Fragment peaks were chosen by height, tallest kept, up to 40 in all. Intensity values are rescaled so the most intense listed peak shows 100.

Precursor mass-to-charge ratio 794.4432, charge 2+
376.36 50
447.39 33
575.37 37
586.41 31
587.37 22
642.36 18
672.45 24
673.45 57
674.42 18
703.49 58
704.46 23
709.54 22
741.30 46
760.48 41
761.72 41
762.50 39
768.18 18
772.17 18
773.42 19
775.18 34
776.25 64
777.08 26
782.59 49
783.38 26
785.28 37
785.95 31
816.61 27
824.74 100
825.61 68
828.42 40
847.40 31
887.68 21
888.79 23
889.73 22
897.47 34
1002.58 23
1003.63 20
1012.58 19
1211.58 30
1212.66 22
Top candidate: [Acetyl]-AASEAAVVSSPSLK[TMT6plex]
Confidence: 0.90
Mods: acetylation on the N-terminus and a TMT 6/10/11-plex tag on K14
Chemical formula: C66[13C]4H119N16[15N]O24
Calculated mass: 1586.8718 Da
Share of listed intensity explained: 30%
Taxon: Homo sapiens
Precursor neutral mass: 1586.872 Da
Order not shown by the fragments: A1-V7, S12-L13
Fragment matches:
  376.36 y1
  642.36 b7
  673.45 y4
  674.42 y4 iso1
  741.30 b8
  760.48 y5
  785.28 precursor-H2O(2+)
  828.42 b9
  847.40 y6
  897.47 b10-H2O
  1012.58 b11
  1212.66 b13

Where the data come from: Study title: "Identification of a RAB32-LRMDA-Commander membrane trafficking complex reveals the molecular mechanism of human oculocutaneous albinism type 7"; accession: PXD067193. Organism(s): Homo sapiens. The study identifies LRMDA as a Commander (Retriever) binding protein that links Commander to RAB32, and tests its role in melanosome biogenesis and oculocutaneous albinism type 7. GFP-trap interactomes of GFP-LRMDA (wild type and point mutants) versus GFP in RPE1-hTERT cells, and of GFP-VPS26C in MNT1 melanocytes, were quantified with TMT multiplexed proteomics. Experimental condition: material: GFP-trap pulldown from cultured cells; treatment: GFP-trap pull-down; method: TMT 10plex, high-pH fractionated, SPS-MS3, Proteome Discoverer result file. Digestion enzyme: trypsin. Fragmentation type: CID. Fragment m/z values are accurate only to about 0.5.